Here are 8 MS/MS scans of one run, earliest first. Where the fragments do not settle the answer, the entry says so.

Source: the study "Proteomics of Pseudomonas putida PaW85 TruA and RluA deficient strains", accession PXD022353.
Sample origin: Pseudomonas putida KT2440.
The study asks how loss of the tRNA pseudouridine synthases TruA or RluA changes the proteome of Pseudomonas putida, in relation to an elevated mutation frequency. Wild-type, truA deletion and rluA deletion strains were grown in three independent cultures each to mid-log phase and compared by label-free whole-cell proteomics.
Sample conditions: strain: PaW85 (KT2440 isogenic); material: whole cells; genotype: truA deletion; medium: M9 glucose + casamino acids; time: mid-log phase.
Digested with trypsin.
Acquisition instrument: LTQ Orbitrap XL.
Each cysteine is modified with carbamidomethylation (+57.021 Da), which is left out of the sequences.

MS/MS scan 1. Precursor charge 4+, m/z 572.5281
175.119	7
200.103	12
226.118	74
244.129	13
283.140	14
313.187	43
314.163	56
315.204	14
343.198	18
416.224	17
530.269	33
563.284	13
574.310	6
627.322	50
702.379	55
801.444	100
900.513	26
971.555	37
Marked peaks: 175.119 y1 | 416.224 y4 | 530.269 y5 | 627.322 y6 | 314.163 y6 2+ | 200.103 y4-NH3 2+ | 283.140 int(PAN)
Peptide candidates:
- FVDNHGKVTESYPANPNGSPR as its M+1 isotope [30%]
- YVDNHGKVTEAYPANPNGSPR as its M+1 isotope [25%]
- other [45%]

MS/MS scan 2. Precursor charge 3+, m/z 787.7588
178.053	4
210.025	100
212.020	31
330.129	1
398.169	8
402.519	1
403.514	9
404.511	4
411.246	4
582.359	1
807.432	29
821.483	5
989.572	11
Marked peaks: 582.359 y6 | 821.483 y9 | 411.246 y9 2+ | 989.572 y11 | 330.129 b3
Peptide candidates:
- AEEVAPAPAPAPQAAPAPAAPAPVAK as its M+1 isotope [60%]
- other [40%]

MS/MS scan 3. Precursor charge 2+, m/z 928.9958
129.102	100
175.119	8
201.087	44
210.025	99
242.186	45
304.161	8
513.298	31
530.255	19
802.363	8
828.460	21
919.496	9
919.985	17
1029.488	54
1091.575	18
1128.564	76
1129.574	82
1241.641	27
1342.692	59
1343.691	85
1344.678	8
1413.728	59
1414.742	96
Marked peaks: 175.119 y1 | 304.161 y2 | 530.255 y4 | 802.363 y7 | 1343.691 y12 | 1414.742 y13 | 828.460 y15 2+ | 201.087 b2 | 513.298 b5 | 919.496 precursor-H2O 2+ | 919.985 precursor-NH3 2+
Peptide candidates:
- AELKATIVDLNASPEER as its M+1 isotope [85%]
- other [15%]
Intensity explained: 36%
Bond coverage: 7 of 16
From protein: Small ribosomal subunit protein uS14 (rpsN, A0A1Q9QZV5)

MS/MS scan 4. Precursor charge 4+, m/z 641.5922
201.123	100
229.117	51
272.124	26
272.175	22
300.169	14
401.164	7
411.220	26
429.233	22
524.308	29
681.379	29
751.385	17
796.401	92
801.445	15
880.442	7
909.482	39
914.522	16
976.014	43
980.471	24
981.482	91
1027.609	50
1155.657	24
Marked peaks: 681.379 y5 | 796.401 y6 | 909.482 y7 | 976.014 y17 2+ | 229.117 b2 | 401.164 b4 | 201.123 a2 | 272.124 int(GDV)
Peptide candidates:
- VEGDVISVQSLKDANVIN(+0.98)QHIQR [80%]
- other [20%]

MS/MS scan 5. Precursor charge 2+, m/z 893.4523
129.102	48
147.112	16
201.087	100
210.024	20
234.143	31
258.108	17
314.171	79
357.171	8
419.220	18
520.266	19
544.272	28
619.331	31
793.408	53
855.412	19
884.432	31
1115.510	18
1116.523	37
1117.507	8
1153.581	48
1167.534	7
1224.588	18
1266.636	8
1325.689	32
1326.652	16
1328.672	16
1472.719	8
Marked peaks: 147.112 y1 | 234.143 y2 | 419.220 y4 | 520.266 y5 | 619.331 y6 | 855.412 y8 | 1153.581 y11 | 1224.588 y12 | 1325.689 y13 | 1472.719 y14 | 793.408 y15 2+ | 201.087 b2 | 314.171 b3 | 1266.636 b12 | 129.102 y1-H2O | 544.272 b5-H2O | 884.432 precursor-H2O 2+
Peptide candidates:
- AELFTAGQLVDVTGQSK with a sodium ion in place of a proton (+21.982 Da) (unlocalised) [90%]
From protein: Large ribosomal subunit protein uL3 (rplC, Q88QN5)

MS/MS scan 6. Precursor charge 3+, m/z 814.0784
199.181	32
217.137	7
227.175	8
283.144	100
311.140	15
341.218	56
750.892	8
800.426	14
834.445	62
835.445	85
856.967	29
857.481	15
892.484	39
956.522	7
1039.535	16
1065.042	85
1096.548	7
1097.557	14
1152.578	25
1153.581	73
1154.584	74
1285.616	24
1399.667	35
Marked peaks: 750.892 y13 2+ | 800.426 y14 2+ | 856.967 y15 2+ | 892.484 y16 2+ | 956.522 y17 2+ | 1065.042 y19 2+ | 311.140 b2 | 283.144 a2
Peptide candidates:
- YFGCQALVLCPTRELADQVAK as its M+1 isotope [85%]
- YFGCQALVICPTRELADQVAK as its M+1 isotope [5%]
Intensity explained: 36%
Bond coverage: 6 of 20
From protein: ATP-dependent RNA helicase, specific for 23S rRNA (dbpA, Q88D75)

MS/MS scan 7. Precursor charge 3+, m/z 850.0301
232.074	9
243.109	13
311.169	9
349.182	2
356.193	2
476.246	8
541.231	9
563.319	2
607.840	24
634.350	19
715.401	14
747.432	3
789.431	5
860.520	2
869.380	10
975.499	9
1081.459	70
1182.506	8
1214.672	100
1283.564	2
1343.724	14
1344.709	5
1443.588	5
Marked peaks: 476.246 y4 | 869.380 y7 | 1081.459 y9 | 541.231 y9 2+ | 1182.506 y10 | 1283.564 y11 | 1443.588 y12 | 232.074 b2
Peptide candidates:
- ACADLASATLMCTTPDMFDTAER [85%]
- ACADLSAATLMCTTPDMFDTAER [5%]
Intensity explained: 35%
Bond coverage: 7 of 22

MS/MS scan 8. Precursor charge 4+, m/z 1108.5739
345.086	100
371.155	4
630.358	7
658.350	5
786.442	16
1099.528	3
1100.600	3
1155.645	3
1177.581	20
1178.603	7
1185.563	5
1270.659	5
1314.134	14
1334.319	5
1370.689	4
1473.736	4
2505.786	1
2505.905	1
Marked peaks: none made
Peptide candidates:
- SASELLLLMGELLTEKVQGLVSDLAELVDLEEEKVESDER as its M+2 isotope [55%]
- other [45%]